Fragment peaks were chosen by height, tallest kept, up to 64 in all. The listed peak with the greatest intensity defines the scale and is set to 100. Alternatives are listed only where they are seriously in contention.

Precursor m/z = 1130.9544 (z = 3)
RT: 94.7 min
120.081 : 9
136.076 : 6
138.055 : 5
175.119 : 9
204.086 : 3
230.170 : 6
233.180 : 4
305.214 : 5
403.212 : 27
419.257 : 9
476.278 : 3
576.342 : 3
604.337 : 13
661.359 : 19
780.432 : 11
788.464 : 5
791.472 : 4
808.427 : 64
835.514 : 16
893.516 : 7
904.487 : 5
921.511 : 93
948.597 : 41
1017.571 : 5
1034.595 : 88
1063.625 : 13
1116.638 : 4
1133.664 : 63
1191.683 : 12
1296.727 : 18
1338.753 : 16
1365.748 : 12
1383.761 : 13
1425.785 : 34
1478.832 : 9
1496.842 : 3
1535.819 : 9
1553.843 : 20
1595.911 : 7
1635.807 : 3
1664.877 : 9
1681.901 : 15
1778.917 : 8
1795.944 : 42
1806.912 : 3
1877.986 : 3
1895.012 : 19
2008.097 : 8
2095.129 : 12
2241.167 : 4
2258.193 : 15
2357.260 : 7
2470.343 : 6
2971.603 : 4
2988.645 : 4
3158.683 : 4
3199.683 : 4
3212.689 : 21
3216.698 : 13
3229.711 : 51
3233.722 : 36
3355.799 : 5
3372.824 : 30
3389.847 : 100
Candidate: [TMTpro]-NGQGFILVYSLVNQQSFQDIK[TMTpro]PMR (99%)
Modified residues: a TMTpro tag on the N-terminus and a TMTpro tag on K21
Formula: C141[13C]14H246N36[15N]4O42S
Mass error: -0.0 ppm
Matched intensity: 74%
Bonds covered: 22 of 23
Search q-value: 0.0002
Measured neutral mass: 3389.841 Da
Labelled peaks: b6 921.511, b7 1034.595, b5 808.427, b8 1133.664, y12 1795.944, y5 948.597, y9 1425.785, y3 403.212, y10 1553.843, b4 661.359, y13 1895.012, b9 1296.727, y4 835.514, y8 1338.753, y16 2258.193, y11 1681.901, y6 1063.625, b3 604.337, b10 1383.761, y20++ 1365.748, y7 1191.683, y15 2095.129, a5 780.432, immonium F 120.081, b1 419.257, y10-H2O 1535.819, y1 175.119, b11-H2O 1478.832, y11-NH3 1664.877, y14 2008.097, y12-NH3 1778.917, b12 1595.911, y17 2357.260, a6 893.516, immonium Y 136.076, y18 2470.343, cleaved tag 305.214, b7-NH3 1017.571, b6-NH3 904.487, b21 2988.645, b21-NH3 2971.603, b8-NH3 1116.638, y16-NH3 2241.167, b23-NH3 3199.683, b2 476.278, y13-NH3 1877.986, b11 1496.842, a3 576.342

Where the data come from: Derived from Rattus norvegicus. Sample details: material: hippocampus; time: aged (70 weeks old at start); tmt mix: ethanol gavage and water gavage rats; fraction: 22. Proteins were digested with trypsin. The instrument in this experiment was Q Exactive HF.